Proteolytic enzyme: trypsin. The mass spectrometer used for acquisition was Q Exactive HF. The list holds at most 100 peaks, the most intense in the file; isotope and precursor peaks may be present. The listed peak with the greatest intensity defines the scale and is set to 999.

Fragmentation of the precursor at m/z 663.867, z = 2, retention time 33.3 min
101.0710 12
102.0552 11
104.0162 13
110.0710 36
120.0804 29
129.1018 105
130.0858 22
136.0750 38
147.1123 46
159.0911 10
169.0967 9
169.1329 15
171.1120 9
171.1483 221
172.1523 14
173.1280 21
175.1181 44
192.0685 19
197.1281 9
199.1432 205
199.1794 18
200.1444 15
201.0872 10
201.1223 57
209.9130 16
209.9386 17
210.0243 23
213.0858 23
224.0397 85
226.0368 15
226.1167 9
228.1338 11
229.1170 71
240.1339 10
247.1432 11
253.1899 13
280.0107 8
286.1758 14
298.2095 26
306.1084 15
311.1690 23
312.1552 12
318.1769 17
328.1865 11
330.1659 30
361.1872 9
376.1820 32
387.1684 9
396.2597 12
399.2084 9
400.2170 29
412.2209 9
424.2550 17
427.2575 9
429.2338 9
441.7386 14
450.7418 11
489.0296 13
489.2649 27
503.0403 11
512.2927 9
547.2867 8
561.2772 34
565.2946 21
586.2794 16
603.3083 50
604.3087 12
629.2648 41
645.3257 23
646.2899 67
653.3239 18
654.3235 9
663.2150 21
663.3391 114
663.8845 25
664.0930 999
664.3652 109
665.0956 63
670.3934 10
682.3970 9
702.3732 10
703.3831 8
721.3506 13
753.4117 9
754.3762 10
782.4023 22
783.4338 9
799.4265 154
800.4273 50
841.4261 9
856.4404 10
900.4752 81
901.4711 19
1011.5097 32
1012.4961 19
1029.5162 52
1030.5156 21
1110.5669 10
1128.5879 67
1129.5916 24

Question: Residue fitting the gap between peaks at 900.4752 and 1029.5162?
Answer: Difference 129.0410, in line with glutamate (E) (residue mass 129.0426).

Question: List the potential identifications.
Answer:
#1 VVVETPVNLNDK - 0.99

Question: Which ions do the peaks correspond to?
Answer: 171.1483 is a2; 199.1432 is b2; 799.4265 is y7; 129.1018 is y1-H2O; 900.4752 is y8; 229.1170 is internal VE; 1128.5879 is y10; 201.1223 is internal VE-CO; 1029.5162 is y9; 603.3083 is y5; 800.4273 is y7 13C; 147.1123 is y1; 376.1820 is y3; 1011.5097 is y9-H2O; 330.1659 is internal VET; 400.2170 is y7++; 489.2649 is y4; 298.2095 is b3; 1129.5916 is y10 13C; 311.1690 is internal PVN; 782.4023 is y7-NH3; 130.0858 is y1-NH3; 1030.5156 is y9 13C; 1012.4961 is y9-NH3; 901.4711 is y8 13C; 653.3239 is internal PVNLND; 424.2550 is internal PVNL; 586.2794 is y5-NH3; 200.1444 is b2 13C; 169.1329 is internal PV-CO; 441.7386 is y8-H2O++; 172.1523 is a2 13C; 604.3087 is y5 13C; 312.1552 is internal VET-H2O; 328.1865 is internal VVE; 102.0552 is immonium E; 228.1338 is internal NL; 450.7418 is y8++; 1110.5669 is y10-H2O; 702.3732 is y6; 654.3235 is internal PVNLND 13C; 427.2575 is b4; 412.2209 is internal TPVN; 429.2338 is internal VVET; 197.1281 is internal PV; 703.3831 is y6 13C